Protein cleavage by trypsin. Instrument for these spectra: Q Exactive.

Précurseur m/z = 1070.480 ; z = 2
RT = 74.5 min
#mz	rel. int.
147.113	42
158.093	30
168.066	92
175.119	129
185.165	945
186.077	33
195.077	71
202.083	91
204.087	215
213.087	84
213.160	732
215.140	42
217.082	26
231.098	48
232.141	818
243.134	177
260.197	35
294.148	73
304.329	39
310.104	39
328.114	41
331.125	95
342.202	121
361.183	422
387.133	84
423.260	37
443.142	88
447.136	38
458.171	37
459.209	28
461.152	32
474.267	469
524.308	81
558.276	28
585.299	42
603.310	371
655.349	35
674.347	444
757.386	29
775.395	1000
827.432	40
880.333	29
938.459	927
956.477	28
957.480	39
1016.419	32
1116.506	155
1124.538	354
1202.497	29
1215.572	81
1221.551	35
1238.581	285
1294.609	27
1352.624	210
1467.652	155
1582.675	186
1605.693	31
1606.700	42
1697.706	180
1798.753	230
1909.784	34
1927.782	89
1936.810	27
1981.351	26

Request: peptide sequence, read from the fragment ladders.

The precursor's neutral mass is 2138.945 Da, given m/z 1070.480 and charge 2+.

Here is the y series, read from the C-terminus and starting from water plus a proton (19.018):
y1 175.119: +156.101 = R
y2 232.141: +57.022 = G
y3 361.183: +129.042 = E
y4 474.267: +113.084 = L/I
y5 603.310: +129.043 = E
y6 674.347: +71.037 = A
y7 775.395: +101.048 = T
y8 938.459: +163.064 = Y
y9 1124.538: +186.079 = W
y10 1238.581: +114.043 = N
y11 1352.624: +114.043 = N
y12 1467.652: +115.028 = D
y13 1582.675: +115.023 = D
y14 1697.706: +115.031 = D
y15 1798.753: +101.047 = T
y16 1927.782: +129.029 = E
Remainder from the last y ion to MH+: 212.17 = perhaps L/I + V (order unknown)

b ions read from the N-terminal end; the starting point is a proton (1.007):
b2 213.160: +212.153 = perhaps L/I + V (order unknown)
b3 342.202: +129.042 = E
b5 558.276: +216.074 = perhaps D + T, or E + S (order unknown)
b? 1016.419: +458.143 = unidentified residues
b? 1202.497: +186.078 = W

So far the sequence reads [212.153 Da]ETDDDNNWYTAELEGR, with masses in place of the unread parts. L stands for leucine or isoleucine, which have the same mass.

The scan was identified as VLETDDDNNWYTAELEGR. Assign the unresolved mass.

212.153 = VL (calculated 212.152)
Its calculated mass is 2138.939 Da, and the precursor gives 2138.945.

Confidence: high
Fragment annotation: y1-NH3 (158.09), y1 (175.12), a2 (185.17), internal ET-H2O (213.09), b2 (213.16), internal LE-CO (215.14), internal TD (217.08), internal ET (231.10), y2 (232.14), internal LE (243.13), b3 (342.20), y3 (361.18), internal TDDD (447.14), internal LETD (459.21), internal ETDD (461.15), y4 (474.27), b5 (558.28), y5-H2O (585.30), y5 (603.31), y6 (674.35), y7-H2O (757.39), y7 (775.40), y8 (938.46), b9 (1016.42), y9 (1124.54), b10 (1202.50), y10-NH3 (1221.55), y10 (1238.58), y11 (1352.62), y12 (1467.65), y13 (1582.68), y14 (1697.71), y15 (1798.75), y16-H2O (1909.78), y16 (1927.78)